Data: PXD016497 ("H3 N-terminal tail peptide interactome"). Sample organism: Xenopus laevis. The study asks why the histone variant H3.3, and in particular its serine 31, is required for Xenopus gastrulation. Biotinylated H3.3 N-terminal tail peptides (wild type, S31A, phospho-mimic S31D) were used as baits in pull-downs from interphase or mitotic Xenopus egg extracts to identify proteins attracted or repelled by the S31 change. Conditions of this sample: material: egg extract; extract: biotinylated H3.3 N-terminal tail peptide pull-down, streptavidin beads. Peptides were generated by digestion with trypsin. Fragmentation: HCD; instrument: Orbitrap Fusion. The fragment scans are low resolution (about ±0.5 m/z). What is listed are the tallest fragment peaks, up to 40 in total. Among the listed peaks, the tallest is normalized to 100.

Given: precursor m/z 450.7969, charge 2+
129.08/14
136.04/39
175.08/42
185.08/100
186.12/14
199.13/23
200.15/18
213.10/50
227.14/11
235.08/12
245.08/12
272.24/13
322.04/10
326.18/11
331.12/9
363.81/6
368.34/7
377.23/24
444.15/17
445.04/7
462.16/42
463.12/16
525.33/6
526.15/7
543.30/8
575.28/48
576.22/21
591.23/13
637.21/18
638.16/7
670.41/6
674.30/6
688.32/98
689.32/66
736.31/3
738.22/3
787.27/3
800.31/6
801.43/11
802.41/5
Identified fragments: 175.08 = y_1, 462.16 = y_4, 575.28 = y_5, 688.32 = y_6, 801.43 = y_7, 213.10 = b_2, 326.18 = b_3, 526.15 = b_5, 444.15 = y_4-H2O, 670.41 = y_6-H2O, 185.08 = a_2, 463.12 = y_4 iso1, 576.22 = y_5 iso1, 802.41 = y_7 iso1
Best hit: VILISTVR
Conf.: 0.98
Calculated mass: 899.5804 Da
Error: -1.3 ppm
Explained intensity: 57%
Bonds covered: 6 of 7
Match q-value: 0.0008
Stretches of unproven order: T6-V7